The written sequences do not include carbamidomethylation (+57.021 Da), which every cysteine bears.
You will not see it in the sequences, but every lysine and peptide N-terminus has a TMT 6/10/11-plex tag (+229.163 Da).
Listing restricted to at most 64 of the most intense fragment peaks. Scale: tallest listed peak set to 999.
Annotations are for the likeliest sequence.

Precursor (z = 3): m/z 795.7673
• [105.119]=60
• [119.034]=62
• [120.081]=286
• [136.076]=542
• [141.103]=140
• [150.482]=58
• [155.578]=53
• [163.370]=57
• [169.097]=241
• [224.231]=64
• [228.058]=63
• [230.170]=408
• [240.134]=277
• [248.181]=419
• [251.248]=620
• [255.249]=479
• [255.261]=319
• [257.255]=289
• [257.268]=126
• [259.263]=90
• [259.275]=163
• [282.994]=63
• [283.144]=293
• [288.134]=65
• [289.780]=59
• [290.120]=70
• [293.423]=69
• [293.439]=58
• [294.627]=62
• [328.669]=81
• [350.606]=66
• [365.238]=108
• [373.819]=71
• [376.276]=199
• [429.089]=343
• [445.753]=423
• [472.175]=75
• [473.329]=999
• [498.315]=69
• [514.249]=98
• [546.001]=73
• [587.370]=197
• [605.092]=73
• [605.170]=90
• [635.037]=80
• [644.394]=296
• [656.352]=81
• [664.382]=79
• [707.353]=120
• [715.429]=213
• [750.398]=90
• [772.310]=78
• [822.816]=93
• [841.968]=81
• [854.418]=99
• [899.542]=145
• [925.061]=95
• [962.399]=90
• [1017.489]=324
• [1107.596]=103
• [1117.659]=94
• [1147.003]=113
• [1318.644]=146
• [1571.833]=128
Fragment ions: 376.276 -> y_1; 473.329 -> y_2; 587.370 -> y_3; 644.394 -> y_4; 715.429 -> y_5; 899.542 -> y_7; 1017.489 -> b_7; 1318.644 -> b_10; 365.238 -> a_1; 240.134 -> int. PAA; 120.081 -> imm(F); 136.076 -> imm(Y); 230.170 -> whole tag
Best match: YFGTFGDLSTPAAIAGNPK
ID confidence: highly likely
Could also be: nothing close
Modified residues: only the fixed ones
Theoretical neutral mass: 2384.2782 Da
Precursor mass error: +0.8 ppm
Backbone bonds with an ion: 8 of 18
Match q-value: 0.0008
From protein: Hemoglobin subunit epsilon 1 (A0A3Q2D152)
Residues: 42-60
Protein's organism: Cyprinodon variegatus

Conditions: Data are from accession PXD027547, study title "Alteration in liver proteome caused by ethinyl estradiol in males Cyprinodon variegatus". Sample source (organism): Cyprinodon variegatus. For digestion, trypsin was used. Note that the instrument was LTQ Orbitrap Elite.